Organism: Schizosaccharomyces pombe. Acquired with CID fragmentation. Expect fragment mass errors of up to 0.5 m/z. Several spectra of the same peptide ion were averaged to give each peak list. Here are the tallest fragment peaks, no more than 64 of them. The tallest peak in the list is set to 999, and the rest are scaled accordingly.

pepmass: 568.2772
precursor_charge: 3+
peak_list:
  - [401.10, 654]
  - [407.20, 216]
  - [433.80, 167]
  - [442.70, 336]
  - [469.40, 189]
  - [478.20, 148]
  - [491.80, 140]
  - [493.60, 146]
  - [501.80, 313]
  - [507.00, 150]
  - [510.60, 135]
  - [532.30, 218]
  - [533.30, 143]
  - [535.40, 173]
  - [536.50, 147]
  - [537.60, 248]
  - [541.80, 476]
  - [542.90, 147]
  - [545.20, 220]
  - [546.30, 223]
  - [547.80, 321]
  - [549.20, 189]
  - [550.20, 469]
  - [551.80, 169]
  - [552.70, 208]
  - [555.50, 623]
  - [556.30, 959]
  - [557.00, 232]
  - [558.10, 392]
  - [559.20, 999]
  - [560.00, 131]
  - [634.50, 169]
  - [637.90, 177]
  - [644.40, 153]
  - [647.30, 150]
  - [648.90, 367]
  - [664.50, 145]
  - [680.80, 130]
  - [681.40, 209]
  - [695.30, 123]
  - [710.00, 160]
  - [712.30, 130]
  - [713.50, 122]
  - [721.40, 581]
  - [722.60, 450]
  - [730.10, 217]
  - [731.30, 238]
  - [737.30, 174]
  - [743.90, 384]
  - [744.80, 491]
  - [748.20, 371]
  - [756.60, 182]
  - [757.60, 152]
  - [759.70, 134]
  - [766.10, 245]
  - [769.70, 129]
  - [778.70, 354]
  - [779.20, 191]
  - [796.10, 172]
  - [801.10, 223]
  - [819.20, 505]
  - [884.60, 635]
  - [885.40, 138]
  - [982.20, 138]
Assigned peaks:
y3: 407.20
y5: 634.50
y6: 721.40
y7: 884.60
y7++: 442.70
y8++: 478.20
y13++: 766.10
b5: 546.30
b6: 647.30
b7: 748.20
b8: 819.20
b9++: 491.80
b10++: 535.40
b12++: 648.90
b14++: 778.70
y7 iso1: 885.40
Best match: TAEEDTTAYSNLFLK (secure, 99%)
Monoisotopic mass: 1701.8097 Da
Protein match: V-type proton ATPase subunit H (vma13, O14265)
Protein positions: 69-83
Organism: Schizosaccharomyces pombe
Order not fixed by the main ion series: T1-A2, E3-D5, N11-L12, F13-L14